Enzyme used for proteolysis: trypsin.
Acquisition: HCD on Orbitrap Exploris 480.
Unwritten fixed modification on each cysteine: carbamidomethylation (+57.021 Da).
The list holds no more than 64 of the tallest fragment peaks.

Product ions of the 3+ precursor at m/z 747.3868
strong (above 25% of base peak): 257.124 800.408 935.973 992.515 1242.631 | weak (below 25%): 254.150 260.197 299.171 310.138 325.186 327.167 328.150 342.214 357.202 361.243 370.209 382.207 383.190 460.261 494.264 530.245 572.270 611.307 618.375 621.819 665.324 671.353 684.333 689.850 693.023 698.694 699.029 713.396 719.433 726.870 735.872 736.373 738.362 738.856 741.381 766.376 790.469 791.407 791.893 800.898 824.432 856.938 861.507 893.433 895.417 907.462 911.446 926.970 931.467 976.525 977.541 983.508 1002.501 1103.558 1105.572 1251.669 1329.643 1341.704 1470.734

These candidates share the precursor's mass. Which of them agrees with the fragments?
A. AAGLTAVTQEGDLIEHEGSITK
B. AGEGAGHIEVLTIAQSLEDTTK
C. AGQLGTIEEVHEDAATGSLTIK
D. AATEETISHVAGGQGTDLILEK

C - AGQLGTIEEVHEDAATGSLTIK.

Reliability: 99%
Explained peaks: y18++ at 935.97, b3 at 257.12, y19++ at 992.52, y12 at 1242.63, y16++ at 856.94, y18-H2O++ at 926.97, y17++ at 907.46, y11 at 1105.57, y12++ at 621.82, b4 at 370.21, y19-H2O++ at 983.51, y10 at 976.53, a4 at 342.21, y13++ at 671.35, y7 at 719.43, y2 at 260.20, y3 at 361.24, y9 at 861.51, y14++ 13C at 736.37, y8 at 790.47, y14++ at 735.87, y6 at 618.38, y13 at 1341.70, parent-H2O+++ at 741.38, internal GQL at 299.17, y15-NH3++ at 791.89, y14 at 1470.73, y14-H2O++ at 726.87